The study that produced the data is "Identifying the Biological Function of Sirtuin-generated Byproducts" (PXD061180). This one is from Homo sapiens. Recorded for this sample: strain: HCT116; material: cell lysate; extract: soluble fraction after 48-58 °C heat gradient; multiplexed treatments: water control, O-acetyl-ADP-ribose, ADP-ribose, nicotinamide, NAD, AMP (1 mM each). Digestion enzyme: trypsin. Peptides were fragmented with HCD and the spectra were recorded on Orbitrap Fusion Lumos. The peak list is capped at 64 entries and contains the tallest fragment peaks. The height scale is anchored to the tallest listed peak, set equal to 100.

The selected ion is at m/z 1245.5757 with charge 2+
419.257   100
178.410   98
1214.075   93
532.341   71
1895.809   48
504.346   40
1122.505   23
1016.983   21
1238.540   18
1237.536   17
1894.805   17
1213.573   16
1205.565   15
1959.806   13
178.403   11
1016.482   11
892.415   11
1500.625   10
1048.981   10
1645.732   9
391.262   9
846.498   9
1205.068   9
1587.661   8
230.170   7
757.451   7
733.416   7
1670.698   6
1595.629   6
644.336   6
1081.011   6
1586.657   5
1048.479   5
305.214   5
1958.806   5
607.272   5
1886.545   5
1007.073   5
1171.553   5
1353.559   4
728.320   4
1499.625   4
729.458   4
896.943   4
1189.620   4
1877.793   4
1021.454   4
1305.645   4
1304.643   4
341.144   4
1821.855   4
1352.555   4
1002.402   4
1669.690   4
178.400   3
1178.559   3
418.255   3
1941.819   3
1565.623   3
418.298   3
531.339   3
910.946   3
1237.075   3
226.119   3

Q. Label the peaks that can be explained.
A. 607.272 [y(5)] | 892.415 [y(7) +RE] | 1021.454 [y(8) +E] | 1122.505 [y(9) +T] | 1237.536 [y(10) +D] | 1352.555 [y(11) +D] | 1499.625 [y(12) +F] | 1586.657 [y(13) +S] | 1958.806 [y(16) +PQM[Oxidation]] | 419.257 [b(1) +[TMTpro]-N] | 532.341 [b(2) +I] | 757.451 [b(4) +PQ] | 1048.479 [b(15)++] | 1669.690 [y(14)-CH4SO] | 1894.805 [y(16)-CH4SO] | 1189.620 [b(8)-CH4SO] | 1304.643 [b(9)-CH4SO] | 391.262 [a(1)] | 504.346 [a(2)] | 729.458 [a(4)] | 1213.573 [precursor-CH4SO++] | 341.144 [int. PDQ] | 305.214 [whole tag] | 1048.981 [b(15)++ M+1] | 1238.540 [y(10) M+1] | 1305.645 [b(9)-CH4SO M+1] | 1353.559 [y(11) M+1] | 1587.661 [y(13) M+1] | 1670.698 [y(14)-CH4SO M+1]

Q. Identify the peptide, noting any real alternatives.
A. [TMTpro]-NIPQM[Oxidation]SFDDTEREPDQTF (99%)